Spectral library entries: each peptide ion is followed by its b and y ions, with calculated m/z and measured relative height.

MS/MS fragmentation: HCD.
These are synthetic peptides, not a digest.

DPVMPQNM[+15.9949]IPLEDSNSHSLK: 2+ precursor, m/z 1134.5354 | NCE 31
	147.113 2% y1
	213.087 8% b2
	260.197 2% y2
	312.155 59% b3
	347.229 6% y3
	443.196 17% b4
	484.288 5% y4
	571.320 3% y5
	668.307 1% b6
	685.363 3% y6
	772.395 13% y7
	782.350 2% b7
	800.885 3% y14^2
	887.422 9% y8
	913.441 74% y16^2
	929.386 4% b8
	961.425 2% b17^2
	978.961 24% y17^2
	1016.464 6% y9
	1042.470 5% b9
	1061.483 1% b19^2
	1077.022 10% y19^2
	1129.548 2% y10
	1226.601 100% y11
	1339.685 14% y12
	1486.721 4% y13
	1600.764 8% y14
	1825.875 26% y16
	1956.915 2% y17

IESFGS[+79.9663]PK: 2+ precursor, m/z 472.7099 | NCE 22
	147.113 3% y1
	243.134 52% b2
	244.166 5% y2
	330.166 5% b3
	468.185 6% y4
	615.254 6% y5
	702.286 100% y6
	831.328 22% y7

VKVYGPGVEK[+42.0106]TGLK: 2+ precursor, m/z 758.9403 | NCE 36
	147.113 25% y1
	228.171 67% b2
	260.197 4% y2
	317.218 12% y3
	327.239 48% b3
	418.266 22% y4
	485.782 22% y9^2
	490.302 4% b4
	514.293 3% y10^2
	588.372 39% y5
	709.406 9% y13^2
	717.414 35% y6
	816.483 10% y7
	873.504 17% y8
	970.557 77% y9
	1027.578 100% y10
	1190.642 85% y11
	1289.710 39% y12
	1370.768 3% b13

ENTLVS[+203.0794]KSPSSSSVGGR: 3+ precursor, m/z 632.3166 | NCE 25
	244.093 30% b2
	289.162 18% y3
	345.140 39% b3
	388.230 16% y4
	417.209 31% y9^2
	458.225 31% b4
	475.262 17% y5
	524.773 15% y11^2
	557.293 35% b5
	562.294 23% y6
	649.326 26% y7
	669.828 27% y12^2
	719.363 31% y13^2
	736.358 15% y8
	775.905 35% y14^2
	826.429 31% y15^2
	833.411 84% y9
	920.443 100% y10
	1048.538 9% y11

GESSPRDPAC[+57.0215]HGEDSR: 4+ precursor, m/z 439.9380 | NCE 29
	175.119 5% y1
	187.071 38% b2
	262.151 100% y2
	274.103 2% b3
	343.479 4% y9^3
	350.654 25% y6^2
	377.178 7% y3
	430.669 20% y7^2
	460.858 3% b13^3
	466.206 41% y12^3
	495.216 17% y13^3
	506.221 9% y4
	514.714 93% y9^2
	524.227 100% y14^3
	563.242 71% y5
	572.228 1% y10^2
	597.751 5% b11^2
	698.805 21% y12^2
	700.301 30% y6
	860.332 11% y7
	931.369 3% y8

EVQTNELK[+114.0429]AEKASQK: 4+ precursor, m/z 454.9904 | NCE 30
	138.089 4% y2^2
	147.113 27% y1
	229.118 5% b2
	281.171 8% y5^2
	357.177 15% b3
	362.203 17% y3
	372.884 10% y9^3
	381.211 47% y7^2
	433.241 26% y4
	453.912 4% y11^3
	487.595 10% y12^3
	502.280 100% y8^2
	558.822 73% y9^2
	561.336 17% y5
	563.304 4% y14^3
	623.344 45% y10^2
	680.365 38% y11^2
	690.378 17% y6
	701.310 6% b6
	730.889 16% y12^2
	761.415 32% y7
	1003.553 4% y8

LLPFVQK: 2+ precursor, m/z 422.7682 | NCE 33
	147.113 34% y1
	227.175 22% b2
	275.171 31% y2
	309.684 50% y5^2
	374.240 40% y3
	471.297 2% b4
	521.308 37% y4
	570.365 2% b5
	618.361 100% y5
	731.445 6% y6

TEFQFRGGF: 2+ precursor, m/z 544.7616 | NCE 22
	166.086 8% y1
	223.108 2% y2
	231.098 70% b2
	280.129 4% y3
	378.166 11% b3
	429.716 40% y7^2
	436.230 8% y4
	462.222 4% b8^2
	494.238 2% y8^2
	506.225 6% b4
	583.299 28% y5
	653.293 1% b5
	711.357 31% y6
	809.394 6% b6
	858.426 100% y7
	866.416 2% b7
	923.437 5% b8
	987.468 3% y8